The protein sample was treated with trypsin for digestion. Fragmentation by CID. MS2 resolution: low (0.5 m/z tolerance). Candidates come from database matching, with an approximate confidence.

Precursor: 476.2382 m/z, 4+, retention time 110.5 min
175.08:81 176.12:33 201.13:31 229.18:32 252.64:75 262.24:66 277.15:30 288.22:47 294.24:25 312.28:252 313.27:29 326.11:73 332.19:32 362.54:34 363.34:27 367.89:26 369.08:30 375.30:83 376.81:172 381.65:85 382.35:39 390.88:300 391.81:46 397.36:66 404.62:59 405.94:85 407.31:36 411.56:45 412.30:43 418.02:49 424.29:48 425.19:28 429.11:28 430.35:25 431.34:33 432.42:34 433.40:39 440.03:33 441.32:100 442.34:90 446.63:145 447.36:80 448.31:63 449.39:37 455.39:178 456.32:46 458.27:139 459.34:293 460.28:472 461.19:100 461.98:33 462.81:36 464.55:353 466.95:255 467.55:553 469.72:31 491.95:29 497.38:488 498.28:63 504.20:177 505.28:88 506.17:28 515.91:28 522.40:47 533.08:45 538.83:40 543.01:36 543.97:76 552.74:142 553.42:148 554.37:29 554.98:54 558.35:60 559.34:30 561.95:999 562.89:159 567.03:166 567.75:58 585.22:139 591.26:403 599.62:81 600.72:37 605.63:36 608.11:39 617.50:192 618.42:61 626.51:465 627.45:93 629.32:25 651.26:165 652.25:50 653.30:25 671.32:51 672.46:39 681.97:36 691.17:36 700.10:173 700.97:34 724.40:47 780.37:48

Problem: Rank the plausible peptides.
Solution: MRTDFEETVKEELFK - 0.99

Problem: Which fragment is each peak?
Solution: 294.24 = y2+, 407.31 = y3+, 497.38 = y8++, 561.95 = y9++, 626.51 = y10++, 700.10 = y11++, 591.26 = y14+++, 288.22 = b2+, 504.20 = b4+, 651.26 = b5+, 780.37 = b6+, 390.88 = b6++, 455.39 = b7++, 617.50 = y10-H2O++, 652.25 = b5+ iso1

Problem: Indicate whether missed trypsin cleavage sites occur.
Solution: Number missed: 2, directly after R2 and K10.

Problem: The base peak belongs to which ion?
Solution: m/z 561.95 is identified as y9++, representing the last 9 residues (ETVKEELFK), charge 2+.

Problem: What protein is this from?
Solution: Tetraspanin (A0A8W8L2I5), residues 119 to 133; number of other genes with the same peptide: 1.